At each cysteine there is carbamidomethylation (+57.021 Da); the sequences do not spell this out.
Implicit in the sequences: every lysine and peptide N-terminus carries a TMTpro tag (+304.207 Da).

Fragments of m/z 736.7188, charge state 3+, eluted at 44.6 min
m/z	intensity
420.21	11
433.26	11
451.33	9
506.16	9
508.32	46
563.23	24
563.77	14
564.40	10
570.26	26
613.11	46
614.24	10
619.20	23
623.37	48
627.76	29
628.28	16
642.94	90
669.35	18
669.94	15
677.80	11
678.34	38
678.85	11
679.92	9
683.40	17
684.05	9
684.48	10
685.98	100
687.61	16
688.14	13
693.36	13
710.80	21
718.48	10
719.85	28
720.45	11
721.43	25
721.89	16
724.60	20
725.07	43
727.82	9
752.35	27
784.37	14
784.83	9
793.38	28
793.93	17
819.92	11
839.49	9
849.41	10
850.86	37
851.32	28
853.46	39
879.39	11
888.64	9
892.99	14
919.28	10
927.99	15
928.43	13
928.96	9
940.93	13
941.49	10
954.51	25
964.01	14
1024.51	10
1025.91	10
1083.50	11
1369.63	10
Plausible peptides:
1. QHLGVGNDETTEDGK (prob. 0.99)
Molecular formula: C80[13C]14H152N22[15N]4O34 | Calculated mass: 2207.1315 Da | Mass error: +1.4 ppm | Protein match: NADH-quinone oxidoreductase subunit E (KY5_4711, A0A291QDF1) | Protein's organism: Streptomyces formicae
Assigned peaks: {"623.37": "y3", "508.32": "y2", "853.46": "y5", "678.34": "b10++", "850.86": "b13++", "627.76": "b9++", "719.85": "b11-H2O++", "793.38": "b12++", "752.35": "y4", "570.26": "b2", "954.51": "y6", "563.23": "b8++", "669.35": "b10-H2O++", "683.40": "b3", "784.37": "b12-H2O++", "1083.50": "y7", "433.26": "b1", "819.92": "y13++", "420.21": "b5++", "1369.63": "y10", "888.64": "y14++", "839.49": "b5", "451.33": "y1"}

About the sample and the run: The sample was taken from Streptomyces formicae. Recorded for this sample: material: whole-cell biomass; medium: SFM agar; time: 5 days growth. Protease for the digest: trypsin. The instrument in this experiment was Orbitrap Eclipse; ions were fragmented by CID. Low-resolution MS/MS; allow 0.5 m/z on fragment masses.